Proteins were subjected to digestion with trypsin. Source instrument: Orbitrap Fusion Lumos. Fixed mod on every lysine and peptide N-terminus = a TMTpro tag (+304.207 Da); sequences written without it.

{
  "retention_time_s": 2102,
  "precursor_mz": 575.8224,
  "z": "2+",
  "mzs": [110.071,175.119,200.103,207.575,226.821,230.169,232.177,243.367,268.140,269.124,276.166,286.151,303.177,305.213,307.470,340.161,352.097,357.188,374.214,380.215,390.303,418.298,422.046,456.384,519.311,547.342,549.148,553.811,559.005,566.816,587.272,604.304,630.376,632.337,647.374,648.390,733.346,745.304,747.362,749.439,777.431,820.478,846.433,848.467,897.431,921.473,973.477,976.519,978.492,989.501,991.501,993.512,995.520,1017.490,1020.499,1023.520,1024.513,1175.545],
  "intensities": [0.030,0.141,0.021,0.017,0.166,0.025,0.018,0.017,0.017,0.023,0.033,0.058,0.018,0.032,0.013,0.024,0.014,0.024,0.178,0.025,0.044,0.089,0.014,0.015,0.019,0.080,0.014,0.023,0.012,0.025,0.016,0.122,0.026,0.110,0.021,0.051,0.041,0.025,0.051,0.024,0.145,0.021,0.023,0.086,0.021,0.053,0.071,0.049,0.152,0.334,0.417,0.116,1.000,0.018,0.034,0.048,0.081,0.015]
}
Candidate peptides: {"IETEAQR": "confident"}
Mods: only the fixed ones; Elemental formula: C42[13C]7H84N12[15N]2O17; Precursor mass error: -1.0 ppm; Intensity explained: 29%; Cleavages seen: 6 of 6; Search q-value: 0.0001; Measured neutral mass: 1149.630 Da; Order not shown by the fragments: none
Peak annotations: y1 = 175.119 | y2-NH3 = 286.151 | y2 = 303.177 | whole tag = 305.213 | y3-NH3 = 357.188 | y3 = 374.214 | a1 = 390.303 | b1 = 418.298 | b2 = 547.342 | parent-H2O^2 = 566.816 | y5-NH3 = 587.272 | y5 = 604.304 | b3-H2O = 630.376 | b3 = 648.390 | y6 = 733.346 | a4 = 749.439 | b4 = 777.431 | a5 = 820.478 | b5 = 848.467 | b6 = 976.519